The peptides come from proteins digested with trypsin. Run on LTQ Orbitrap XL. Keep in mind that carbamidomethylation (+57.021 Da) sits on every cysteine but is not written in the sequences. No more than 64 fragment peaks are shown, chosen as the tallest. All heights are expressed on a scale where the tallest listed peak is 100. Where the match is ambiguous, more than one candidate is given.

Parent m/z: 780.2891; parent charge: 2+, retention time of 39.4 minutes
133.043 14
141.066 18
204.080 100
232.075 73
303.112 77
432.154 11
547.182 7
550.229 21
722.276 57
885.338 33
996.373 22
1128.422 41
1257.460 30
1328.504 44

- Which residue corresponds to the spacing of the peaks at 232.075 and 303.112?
  The observed gap, 71.037, agrees with the residue mass of alanine (A), 71.037.

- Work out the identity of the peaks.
  m/z 550.229: y4
m/z 722.276: y6 +GD
m/z 885.338: y7 +Y
m/z 1128.422: y9 +DQ
m/z 1257.460: y10 +E
m/z 1328.504: y11 +A
m/z 232.075: b2 +CA
m/z 303.112: b3 +A
m/z 432.154: b4 +E
m/z 547.182: b5 +D
m/z 996.373: y8-NH3
m/z 133.043: a1
m/z 204.080: a2

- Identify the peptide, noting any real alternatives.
  1. CAAEDQYGDNCEK [near certain, 99%]

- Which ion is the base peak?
  The peak at m/z 204.080 belongs to a2, i.e. the first 2 residues (CA), charge 1+, minus CO.

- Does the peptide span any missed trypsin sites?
  Count: 0.

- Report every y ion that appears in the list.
  y4, y6, y7, y9, y10 and y11.

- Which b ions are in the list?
  b2, b3, b4 and b5.